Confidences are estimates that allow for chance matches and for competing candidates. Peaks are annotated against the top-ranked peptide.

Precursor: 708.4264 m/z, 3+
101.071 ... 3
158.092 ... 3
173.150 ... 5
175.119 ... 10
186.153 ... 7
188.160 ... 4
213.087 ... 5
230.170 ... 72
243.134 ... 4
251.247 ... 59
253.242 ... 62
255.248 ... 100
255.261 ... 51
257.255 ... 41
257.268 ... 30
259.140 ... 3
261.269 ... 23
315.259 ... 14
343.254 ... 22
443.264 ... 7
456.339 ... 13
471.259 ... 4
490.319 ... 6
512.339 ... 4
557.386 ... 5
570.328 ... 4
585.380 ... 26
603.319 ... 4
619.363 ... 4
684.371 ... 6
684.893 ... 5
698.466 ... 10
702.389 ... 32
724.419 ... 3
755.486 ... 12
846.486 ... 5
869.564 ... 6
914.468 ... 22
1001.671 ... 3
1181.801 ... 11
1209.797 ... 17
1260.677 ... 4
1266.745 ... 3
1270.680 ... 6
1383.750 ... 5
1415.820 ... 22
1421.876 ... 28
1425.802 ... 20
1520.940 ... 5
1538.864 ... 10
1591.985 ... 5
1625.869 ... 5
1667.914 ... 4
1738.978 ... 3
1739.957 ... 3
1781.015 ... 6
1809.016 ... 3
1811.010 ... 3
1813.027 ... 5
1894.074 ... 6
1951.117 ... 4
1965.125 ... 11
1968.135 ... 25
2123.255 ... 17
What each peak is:
230.170: whole tag
702.389: y6
1421.876: b9
585.380: b3
914.468: y8
343.254: b1
1425.802: y11
2123.255: precursor
1209.797: b7
315.259: a1
456.339: b2
755.486: b5
1181.801: a7
175.119: y1
698.466: b4
1781.015: y14
1591.985: b11
684.893: y10^2+
557.386: a3
1520.940: b10
512.339: int GPK[TMT6plex]
603.319: y5
1667.914: y13
259.140: y2-17
158.092: y1-17
101.071: imm(Q)
Candidates, best first:
* [TMT6plex]-LLELGPK[TMT6plex]PDVAQQTR	99%
PTMs: a TMT 6/10/11-plex tag on the N-terminus and a TMT 6/10/11-plex tag on K7
Precursor mass error: +2.7 ppm
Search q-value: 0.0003
Protein match: Coatomer subunit alpha (A0A3Q2DRP1)
Protein positions: 1126-1140
Precursor neutral mass: 2122.257 Da
Residues the ladder does not order: P6-K7, P8-D9, Q12-T14

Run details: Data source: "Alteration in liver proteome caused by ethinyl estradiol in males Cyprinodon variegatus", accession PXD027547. The material is from Cyprinodon variegatus. Digestion protease: trypsin. Spectra from LTQ Orbitrap Elite.